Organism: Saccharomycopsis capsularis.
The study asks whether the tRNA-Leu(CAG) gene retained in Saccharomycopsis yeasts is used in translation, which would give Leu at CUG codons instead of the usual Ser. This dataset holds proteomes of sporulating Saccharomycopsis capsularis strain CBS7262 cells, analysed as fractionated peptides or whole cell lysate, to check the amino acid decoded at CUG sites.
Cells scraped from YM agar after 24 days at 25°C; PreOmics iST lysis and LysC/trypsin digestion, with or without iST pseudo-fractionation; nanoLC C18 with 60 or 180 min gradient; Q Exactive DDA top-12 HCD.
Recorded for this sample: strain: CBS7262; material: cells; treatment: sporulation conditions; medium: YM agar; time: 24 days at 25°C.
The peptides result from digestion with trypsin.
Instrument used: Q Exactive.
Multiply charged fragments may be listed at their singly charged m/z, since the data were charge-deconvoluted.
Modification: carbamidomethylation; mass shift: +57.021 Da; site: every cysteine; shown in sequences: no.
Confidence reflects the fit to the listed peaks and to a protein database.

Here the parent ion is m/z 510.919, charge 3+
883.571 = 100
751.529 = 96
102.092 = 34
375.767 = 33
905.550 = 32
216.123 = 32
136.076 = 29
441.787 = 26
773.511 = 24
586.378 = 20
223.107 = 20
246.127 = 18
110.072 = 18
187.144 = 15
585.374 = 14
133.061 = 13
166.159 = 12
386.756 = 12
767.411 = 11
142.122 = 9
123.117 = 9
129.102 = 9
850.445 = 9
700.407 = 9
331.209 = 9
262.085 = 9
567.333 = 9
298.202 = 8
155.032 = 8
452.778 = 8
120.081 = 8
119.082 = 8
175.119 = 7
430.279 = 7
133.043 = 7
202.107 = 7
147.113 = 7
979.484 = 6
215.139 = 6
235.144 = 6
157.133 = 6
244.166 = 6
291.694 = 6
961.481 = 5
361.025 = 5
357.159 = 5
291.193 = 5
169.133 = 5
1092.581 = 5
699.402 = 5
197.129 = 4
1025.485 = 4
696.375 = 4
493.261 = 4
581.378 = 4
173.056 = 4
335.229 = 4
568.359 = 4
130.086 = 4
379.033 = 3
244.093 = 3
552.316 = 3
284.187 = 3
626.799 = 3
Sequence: ITCLEMSEHVGVR [90%]
Matched intensity: 12%
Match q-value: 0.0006
Fragment assignments:
883.571 = 100 <unknown>
751.529 = 96 <unknown>
102.092 = 34 <unknown>
375.767 = 33 <unknown>
905.550 = 32 <unknown>
216.123 = 32 <unknown>
136.076 = 29 <unknown>
441.787 = 26 <unknown>
773.511 = 24 <unknown>
586.378 = 20 <unknown>
223.107 = 20 <unknown>
246.127 = 18 <unknown>
110.072 = 18 <H immonium>
187.144 = 15 <a2>
585.374 = 14 <unknown>
133.061 = 13 <unknown>
166.159 = 12 <unknown>
386.756 = 12 <unknown>
767.411 = 11 <unknown>
142.122 = 9 <unknown>
123.117 = 9 <unknown>
129.102 = 9 <unknown>
850.445 = 9 <unknown>
700.407 = 9 <unknown>
331.209 = 9 <y3>
262.085 = 9 <unknown>
567.333 = 9 <y5>
298.202 = 8 <unknown>
155.032 = 8 <unknown>
452.778 = 8 <unknown>
120.081 = 8 <unknown>
119.082 = 8 <unknown>
175.119 = 7 <y1>
430.279 = 7 <y4>
133.043 = 7 <C(cam) immonium>
202.107 = 7 <unknown>
147.113 = 7 <unknown>
979.484 = 6 <unknown>
215.139 = 6 <b2>
235.144 = 6 <unknown>
157.133 = 6 <unknown>
244.166 = 6 <unknown>
291.694 = 6 <unknown>
961.481 = 5 <unknown>
361.025 = 5 <unknown>
357.159 = 5 <b3-H2O>
291.193 = 5 <unknown>
169.133 = 5 <unknown>
1092.581 = 5 <unknown>
699.402 = 5 <unknown>
197.129 = 4 <b2-H2O>
1025.485 = 4 <y9-H2O>
696.375 = 4 <y6>
493.261 = 4 <unknown>
581.378 = 4 <unknown>
173.056 = 4 <unknown>
335.229 = 4 <unknown>
568.359 = 4 <unknown>
130.086 = 4 <unknown>
379.033 = 3 <unknown>
244.093 = 3 <unknown>
552.316 = 3 <unknown>
284.187 = 3 <unknown>
626.799 = 3 <unknown>